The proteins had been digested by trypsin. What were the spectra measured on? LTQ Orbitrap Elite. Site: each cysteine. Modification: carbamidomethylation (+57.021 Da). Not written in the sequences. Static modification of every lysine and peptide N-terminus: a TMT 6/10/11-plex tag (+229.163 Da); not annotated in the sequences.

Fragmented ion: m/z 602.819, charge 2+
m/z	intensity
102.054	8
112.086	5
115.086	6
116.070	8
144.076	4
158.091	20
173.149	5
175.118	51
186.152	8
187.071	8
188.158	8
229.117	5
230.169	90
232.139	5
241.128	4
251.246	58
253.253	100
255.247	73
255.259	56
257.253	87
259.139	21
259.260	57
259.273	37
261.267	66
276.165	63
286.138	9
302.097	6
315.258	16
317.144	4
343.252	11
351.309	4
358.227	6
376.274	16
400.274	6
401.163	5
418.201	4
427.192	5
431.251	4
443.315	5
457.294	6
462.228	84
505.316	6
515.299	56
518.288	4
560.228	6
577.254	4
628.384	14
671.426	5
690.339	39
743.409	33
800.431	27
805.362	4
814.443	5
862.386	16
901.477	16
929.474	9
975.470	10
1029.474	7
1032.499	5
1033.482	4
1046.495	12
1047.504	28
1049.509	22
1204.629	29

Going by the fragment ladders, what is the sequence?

The precursor is at m/z 602.819, its charge is 2+, and its neutral mass is 1203.623 Da.

Starting from water plus a proton (19.018), the y series reads from the C-terminus:
y1 175.118: +156.100 = R
y2 276.165: +101.047 = T
y? 462.228: +186.063 = perhaps W, or A + D, or E + G (order unknown)
y? 577.254: +115.026 = D
y? 690.339: +113.085 = L/I
y? 805.362: +115.023 = D
y? 862.386: +57.024 = G
Delta mass, final y ion to intact peptide (MH+): 342.24 = L/I with the terminal +229.16

For the b series, read from the N-terminus and start from a proton (1.007):
b1 343.252: +342.245 = L/I with the terminal +229.16
b2 400.274: +57.022 = G
b3 515.299: +115.025 = D
b4 628.384: +113.085 = L/I
b5 743.409: +115.025 = D
b6 800.431: +57.022 = G
b7 929.474: +129.043 = E
Remaining mass between the last b ion and MH+ - H2O: 257.15 = perhaps R + T (order unknown)

We match the spectrum to LGDLDGETR, calculated mass 1203.630 Da. Note that the steps do not separate L from I.

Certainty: near certain
Peak labels: 175.12 (y1), 276.17 (y2), 462.23 (y4), 577.25 (y5), 690.34 (y6), 805.36 (y7), 862.39 (y8), 343.25 (b1), 400.27 (b2), 515.30 (b3), 628.38 (b4), 743.41 (b5), 800.43 (b6), 929.47 (b7), 158.09 (y1-NH3), 259.14 (y2-NH3), 560.23 (y5-NH3), 315.26 (a1), 901.48 (a7), 1204.63 (prec), 286.14 (GDL internal), 302.10 (DGE internal), 401.16 (GDLD internal), 102.05 (immonium E), 112.09 (immonium R-NH3), 230.17 (cleaved tag)